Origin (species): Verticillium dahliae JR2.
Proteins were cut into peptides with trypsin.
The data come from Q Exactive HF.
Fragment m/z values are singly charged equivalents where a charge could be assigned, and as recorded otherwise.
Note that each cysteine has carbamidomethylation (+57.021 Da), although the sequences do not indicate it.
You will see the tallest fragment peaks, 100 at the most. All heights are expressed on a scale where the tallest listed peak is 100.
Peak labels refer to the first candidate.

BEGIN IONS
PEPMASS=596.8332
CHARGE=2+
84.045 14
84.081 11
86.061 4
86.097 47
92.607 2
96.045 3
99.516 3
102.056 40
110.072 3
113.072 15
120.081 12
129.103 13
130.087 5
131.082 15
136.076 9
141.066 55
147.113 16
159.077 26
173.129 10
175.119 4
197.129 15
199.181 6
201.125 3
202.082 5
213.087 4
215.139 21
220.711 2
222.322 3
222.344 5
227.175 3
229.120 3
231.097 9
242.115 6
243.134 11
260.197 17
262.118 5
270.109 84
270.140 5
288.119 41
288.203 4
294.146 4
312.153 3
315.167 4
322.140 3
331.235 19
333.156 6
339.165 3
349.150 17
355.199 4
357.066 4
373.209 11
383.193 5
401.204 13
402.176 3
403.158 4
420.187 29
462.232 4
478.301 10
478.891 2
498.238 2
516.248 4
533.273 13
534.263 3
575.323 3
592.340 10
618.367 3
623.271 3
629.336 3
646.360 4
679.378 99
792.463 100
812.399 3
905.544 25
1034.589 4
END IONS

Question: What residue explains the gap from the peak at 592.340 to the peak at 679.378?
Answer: A residue mass of 87.032, that of serine (S), matches the observed gap of 87.038.

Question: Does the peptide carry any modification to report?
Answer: No reportable modification.

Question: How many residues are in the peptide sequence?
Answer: 11 residues.

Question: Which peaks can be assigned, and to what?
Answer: y1 +K = 147.113 | y2 +L = 260.197 | y3 +A = 331.235 | y4 +F = 478.301 | y5 +N = 592.340 | y6 +S = 679.378 | y7 +L = 792.463 | y8 +I = 905.544 | y9 +E = 1034.589 | b2 +GT = 159.077 | b3 +E = 288.119 | b4 +I = 401.204 | y1-H2O = 129.103 | y1-NH3 = 130.087 | y5-NH3 = 575.323 | b2-H2O = 141.066 | b3-H2O = 270.109 | b4-H2O = 383.193 | a2 = 131.082 | a4 = 373.209 | internal LS-CO = 173.129 | internal IL-CO = 199.181 | internal LS = 201.125 | internal SN = 202.082 | internal TE-H2O = 213.087 | internal EI-CO = 215.139 | internal IL = 227.175 | internal TE = 231.097 | internal EI = 243.134 | internal NF = 262.118 | internal LSN = 315.167 | internal NFA = 333.156 | internal SNF = 349.150 | internal SNFA = 420.187 | internal LSNF = 462.232 | imm. E-H2O = 84.045 | imm. K-NH3 = 84.081 | imm. L/I = 86.097 | imm. E = 102.056 | imm. F = 120.081

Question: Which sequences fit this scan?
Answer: {"GTEILSNFALK": "99%"}

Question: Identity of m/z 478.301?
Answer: The annotation at m/z 478.301 is y4, which stands for the last 4 residues (FALK), charge 1+.

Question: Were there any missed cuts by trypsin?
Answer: Zero.